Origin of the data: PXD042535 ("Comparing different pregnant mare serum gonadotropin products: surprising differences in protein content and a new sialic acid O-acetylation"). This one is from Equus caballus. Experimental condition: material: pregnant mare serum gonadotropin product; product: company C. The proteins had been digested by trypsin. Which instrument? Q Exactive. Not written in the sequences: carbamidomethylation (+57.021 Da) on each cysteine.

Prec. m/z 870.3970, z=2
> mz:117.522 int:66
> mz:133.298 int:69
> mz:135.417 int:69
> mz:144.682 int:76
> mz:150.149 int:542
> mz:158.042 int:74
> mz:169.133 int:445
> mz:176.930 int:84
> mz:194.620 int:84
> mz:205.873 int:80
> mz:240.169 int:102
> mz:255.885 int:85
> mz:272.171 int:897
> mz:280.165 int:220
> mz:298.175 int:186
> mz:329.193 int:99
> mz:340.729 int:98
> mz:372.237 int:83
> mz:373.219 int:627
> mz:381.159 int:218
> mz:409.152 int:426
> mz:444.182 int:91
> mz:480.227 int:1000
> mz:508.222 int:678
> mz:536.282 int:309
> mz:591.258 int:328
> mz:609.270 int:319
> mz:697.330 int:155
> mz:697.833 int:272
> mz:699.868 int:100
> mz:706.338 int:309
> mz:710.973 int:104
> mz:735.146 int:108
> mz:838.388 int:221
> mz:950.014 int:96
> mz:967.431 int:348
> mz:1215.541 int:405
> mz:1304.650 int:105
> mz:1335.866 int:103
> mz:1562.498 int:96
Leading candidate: CPAPVTFENGMYTPR
Chance of being right: 99%
PTMs: only the fixed ones | Explained intensity: 40% | Bonds covered: 7 of 14 | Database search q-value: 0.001 | Taxon: Equus caballus
Fragment assignments: 272.17 = y2 +PR | 373.22 = y3 +T | 536.28 = y4 +Y | 838.39 = y7 +NGM | 967.43 = y8 +E | 1215.54 = y10 +TF | 706.34 = y12^2 +PV | 697.33 = y12-H2O^2 | 697.83 = y12-NH3^2 | 280.17 = internal-PVT-H2O | 298.18 = internal-PVT